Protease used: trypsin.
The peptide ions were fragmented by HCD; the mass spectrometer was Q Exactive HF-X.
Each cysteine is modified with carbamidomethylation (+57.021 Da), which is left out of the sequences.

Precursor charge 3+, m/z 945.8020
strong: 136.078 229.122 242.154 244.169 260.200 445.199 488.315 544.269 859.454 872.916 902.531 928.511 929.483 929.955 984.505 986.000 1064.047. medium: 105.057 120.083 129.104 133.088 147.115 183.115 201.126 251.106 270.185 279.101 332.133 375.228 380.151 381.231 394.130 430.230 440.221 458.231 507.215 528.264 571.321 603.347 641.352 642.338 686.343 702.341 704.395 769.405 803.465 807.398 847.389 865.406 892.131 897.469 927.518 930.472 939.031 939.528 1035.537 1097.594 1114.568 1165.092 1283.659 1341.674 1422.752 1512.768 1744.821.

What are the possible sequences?
1) LDYDTTGVLIMTNDGELSQQLM(+15.99)HPK [firm]

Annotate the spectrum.
y_1 = 147.115, y_2 = 244.169, y_3 = 381.231, y_4 = 528.264, y_5 = 641.352, y_6 = 769.405, y_7 = 897.469, y_8 = 984.505, y_9 = 1097.594, y_11 = 1283.659, y_11²⁺ = 642.338, y_14²⁺ = 807.398, y_15 = 1744.821, y_15²⁺ = 872.916, y_17²⁺ = 986.000, y_18²⁺ = 1035.537, y_19²⁺ = 1064.047, y_20²⁺ = 1114.568, y_21²⁺ = 1165.092, b_2 = 229.122, b_4 = 507.215, b_8 = 865.406, y_1-H2O = 129.104, b_8-H2O = 847.389, a_2 = 201.126, internal GVL = 270.185, internal YDT = 380.151, internal DYD = 394.130, internal ELSQ = 458.231, Y immonium = 136.078

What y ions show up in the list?
y1, y2, y3, y4, y5, y6, y7, y8, y9, y11, y14, y15, y17, y18, y19, y20 and y21.

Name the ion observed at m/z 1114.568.
That peak, m/z 1114.568, is y_20²⁺: the last 20 residues (TGVLIMTNDGELSQQLMHPK), charge 2+.

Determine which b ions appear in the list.
b2, b4 and b8.